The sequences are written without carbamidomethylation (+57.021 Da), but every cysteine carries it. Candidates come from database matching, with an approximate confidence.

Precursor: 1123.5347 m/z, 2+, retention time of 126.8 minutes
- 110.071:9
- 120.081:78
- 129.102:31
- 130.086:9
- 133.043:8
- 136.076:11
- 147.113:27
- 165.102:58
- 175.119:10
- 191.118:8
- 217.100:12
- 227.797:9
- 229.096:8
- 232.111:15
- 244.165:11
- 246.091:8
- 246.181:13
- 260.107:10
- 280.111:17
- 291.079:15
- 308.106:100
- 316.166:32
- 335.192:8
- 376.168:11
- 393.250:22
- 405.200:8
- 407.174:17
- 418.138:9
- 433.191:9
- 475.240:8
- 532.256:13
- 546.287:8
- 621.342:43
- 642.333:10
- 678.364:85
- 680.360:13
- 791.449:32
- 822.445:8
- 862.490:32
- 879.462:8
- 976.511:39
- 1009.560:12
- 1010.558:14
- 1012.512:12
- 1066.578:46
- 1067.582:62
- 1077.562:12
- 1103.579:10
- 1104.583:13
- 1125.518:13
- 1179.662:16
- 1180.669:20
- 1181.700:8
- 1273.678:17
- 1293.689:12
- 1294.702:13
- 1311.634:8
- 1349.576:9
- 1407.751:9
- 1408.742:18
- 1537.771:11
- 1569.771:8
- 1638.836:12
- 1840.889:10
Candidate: FCVSDTENNLGFALGPMFVK
ID confidence: near certain
Also possible: nothing close
PTMs: only the fixed ones | Formula: C101H152N24O30S2 | Theoretical neutral mass: 2245.0548 Da | Precursor error: +0.0 ppm | Bond coverage: 14 of 19 | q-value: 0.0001 | From protein: Endothelin-converting enzyme 1 (Ece1, Q4PZA2) | Measured neutral mass: 2245.055 Da | Residues whose order the peaks leave open: F1-C2, S4-E7, P16-M17
Peaks accounted for:
* 120.081 = F immonium
* 129.102 = y1-H2O
* 130.086 = y1-NH3
* 133.043 = C(cam) immonium
* 147.113 = y1
* 232.111 = internal-CV-CO
* 246.181 = y2
* 260.107 = internal-CV
* 280.111 = a2
* 308.106 = b2
* 376.168 = internal-PMF
* 393.250 = y3
* 407.174 = b3
* 433.191 = internal-GPMF
* 475.240 = internal-PMFV
* 621.342 = y5
* 678.364 = y6
* 791.449 = y7
* 862.490 = y8
* 1009.560 = y9
* 1010.558 = y9 isotope
* 1066.578 = y10
* 1179.662 = y11
* 1180.669 = y11 isotope
* 1293.689 = y12
* 1294.702 = y12 isotope
* 1407.751 = y13

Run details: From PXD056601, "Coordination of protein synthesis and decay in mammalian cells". Organism: Mus musculus. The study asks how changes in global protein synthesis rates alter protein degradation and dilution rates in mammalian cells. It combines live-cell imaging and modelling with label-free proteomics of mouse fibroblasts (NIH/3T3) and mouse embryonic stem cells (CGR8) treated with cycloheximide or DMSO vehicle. The digest was prepared with trypsin. For these measurements the instrument was Orbitrap Exploris 480 and fragmentation was done by HCD.